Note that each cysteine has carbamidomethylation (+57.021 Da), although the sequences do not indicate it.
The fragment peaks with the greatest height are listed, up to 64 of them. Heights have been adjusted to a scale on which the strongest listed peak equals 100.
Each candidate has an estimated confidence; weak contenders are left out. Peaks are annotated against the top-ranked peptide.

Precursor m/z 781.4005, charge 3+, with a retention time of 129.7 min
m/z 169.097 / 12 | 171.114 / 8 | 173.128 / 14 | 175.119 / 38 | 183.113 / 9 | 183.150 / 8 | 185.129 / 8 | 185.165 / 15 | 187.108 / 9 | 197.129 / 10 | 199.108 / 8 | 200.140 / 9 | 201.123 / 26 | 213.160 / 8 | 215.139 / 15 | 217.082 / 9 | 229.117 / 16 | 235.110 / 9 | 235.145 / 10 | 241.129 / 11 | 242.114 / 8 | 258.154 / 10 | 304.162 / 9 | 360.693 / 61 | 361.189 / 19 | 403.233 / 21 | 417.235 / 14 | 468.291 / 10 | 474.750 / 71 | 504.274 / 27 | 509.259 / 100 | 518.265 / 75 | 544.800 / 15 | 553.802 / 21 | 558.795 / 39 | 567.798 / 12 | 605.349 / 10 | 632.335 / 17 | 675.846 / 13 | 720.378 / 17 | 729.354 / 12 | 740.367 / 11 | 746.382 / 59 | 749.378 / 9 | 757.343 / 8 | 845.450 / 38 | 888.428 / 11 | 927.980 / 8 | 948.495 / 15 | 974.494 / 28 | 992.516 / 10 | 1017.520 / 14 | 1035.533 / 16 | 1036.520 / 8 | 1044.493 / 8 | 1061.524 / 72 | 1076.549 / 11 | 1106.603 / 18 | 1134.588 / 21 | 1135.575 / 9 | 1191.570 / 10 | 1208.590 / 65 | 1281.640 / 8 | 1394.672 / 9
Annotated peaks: [(175.119, "y1 +R"), (304.162, "y2 +E"), (403.233, "y3 +V"), (504.274, "y4 +T"), (632.335, "y5 +Q"), (746.382, "y6 +N"), (845.450, "y7 +V"), (974.494, "y8 +E"), (1061.524, "y9 +S"), (1208.590, "y10 +F"), (1394.672, "y12 +SV"), (258.154, "b2 +TR"), (468.291, "b4 +PL"), (605.349, "b5 +H"), (720.378, "b6 +D"), (360.693, "b6++"), (417.235, "b7++ +L"), (948.495, "b8 +D"), (474.750, "b8++"), (1035.533, "b9 +S"), (518.265, "b9++"), (1134.588, "b10 +V"), (567.798, "b10++"), (1281.640, "b11 +F"), (749.378, "b13++ +SE"), (729.354, "y6-NH3"), (1044.493, "y9-NH3"), (1191.570, "y10-NH3"), (241.129, "b2-NH3"), (1017.520, "b9-H2O"), (509.259, "b9-H2O++"), (558.795, "b10-H2O++"), (675.846, "b12-H2O++"), (740.367, "b13-H2O++"), (1106.603, "a10"), (169.097, "internal SV-H2O"), (173.128, "internal TV-CO"), (183.113, "internal TV-H2O"), (187.108, "internal SV"), (201.123, "internal TV"), (217.082, "internal SE"), (229.117, "internal DL"), (235.110, "internal FS")]
Interpretation: TRPLHDLDSVFSEVNQTVER [0.99]
Mods: none; Share of listed intensity explained: 82%; Backbone bonds with an ion: 17 of 19; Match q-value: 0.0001; From protein: Matrin-type domain-containing protein (prp-9, Q22469); Protein positions: 202-221; Taxon: Caenorhabditis elegans; Neutral mass: 2341.180 Da; Order not shown by the fragments: T1-R2, P3-L4

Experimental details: The study covers Caenorhabditis elegans and Homo sapiens. Enzyme: trypsin. Run on Q Exactive HF, fragmented with HCD.